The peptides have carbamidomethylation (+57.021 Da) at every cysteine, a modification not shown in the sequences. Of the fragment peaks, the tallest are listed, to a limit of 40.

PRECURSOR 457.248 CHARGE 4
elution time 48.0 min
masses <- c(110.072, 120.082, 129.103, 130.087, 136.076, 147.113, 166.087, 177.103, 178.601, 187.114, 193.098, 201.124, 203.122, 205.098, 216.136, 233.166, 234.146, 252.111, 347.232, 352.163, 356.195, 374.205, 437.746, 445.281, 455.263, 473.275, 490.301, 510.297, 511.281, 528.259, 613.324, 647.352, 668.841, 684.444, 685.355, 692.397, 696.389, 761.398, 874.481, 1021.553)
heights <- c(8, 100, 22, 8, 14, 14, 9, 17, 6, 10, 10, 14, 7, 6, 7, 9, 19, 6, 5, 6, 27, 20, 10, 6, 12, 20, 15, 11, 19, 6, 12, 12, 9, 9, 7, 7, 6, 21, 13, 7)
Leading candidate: KSASVQGFFLNHYLSK
Conf.: very high, 99%
Formula: C85H128N22O23 | Calculated mass: 1824.9523 Da | Share of listed intensity explained: 83% | Bond coverage: 12 of 15 | Taxon: Homo sapiens | Neutral mass: 1824.963 Da
Annotation: 110.072 (Imm-H) | 120.082 (Imm-F) | 129.103 (y1-H2O) | 130.087 (y1-NH3) | 136.076 (Imm-Y) | 147.113 (y1) | 177.103 (internal GF-CO) | 178.601 (b4-H2O++) | 201.124 (internal LS) | 205.098 (internal GF) | 216.136 (b2) | 234.146 (y2) | 252.111 (internal NH) | 347.232 (y3) | 356.195 (b4-H2O) | 374.205 (b4) | 437.746 (y7++) | 445.281 (a5) | 455.263 (b5-H2O) | 473.275 (b5) | 510.297 (y4) | 511.281 (y8++) | 528.259 (internal LNHY) | 613.324 (y10++) | 647.352 (y5) | 668.841 (y11-NH3++) | 761.398 (y6) | 874.481 (y7) | 1021.553 (y8)

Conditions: The sample originates from Homo sapiens. Protease for the digest: trypsin. Fragmentation used: HCD.